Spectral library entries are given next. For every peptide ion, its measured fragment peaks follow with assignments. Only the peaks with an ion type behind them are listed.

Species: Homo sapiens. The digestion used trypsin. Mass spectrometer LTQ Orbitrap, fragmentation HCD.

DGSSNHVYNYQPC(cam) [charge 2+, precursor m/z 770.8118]
<pre>
276.102   1000 y2,
179.049   199 y1,
1265.522   195 b11,
697.293   157 b7,
1137.470   102 b10,
974.401   97 b9,
598.223   94 b6,
136.076   58 immonium Y
</pre>
Confidence: secure

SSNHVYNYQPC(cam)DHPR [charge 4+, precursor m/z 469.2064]
<pre>
136.076   1000 immonium Y,
391.176   754 y6^2+,
781.344   675 y6,
684.292   357 y5,
409.232   338 y3,
446.694   294 y7-NH3^2+,
272.172   277 y2,
525.247   240 b5,
426.175   192 b4,
524.259   188 y4,
802.350   181 b7,
688.314   164 b6,
278.115   156 int YN,
446.201   141 y7-H2O^2+,
175.119   140 y1,
398.180   115 a4,
110.071   113 immonium H,
147.076   113 a2,
373.118   87 int PC(cam)D,
497.251   82 a5,
250.120   80 int YN-CO,
175.072   75 b2,
965.415   65 b8,
785.326   65 b7-NH3,
292.130   60 int YQ,
438.211   57 int SNHV,
342.649   54 y5^2+,
892.375   53 y7-NH3,
393.168   51 b7-NH3^2+,
252.110   49 int NH,
339.143   45 int SNH,
261.119   43 y6^3+
</pre>
Confidence: secure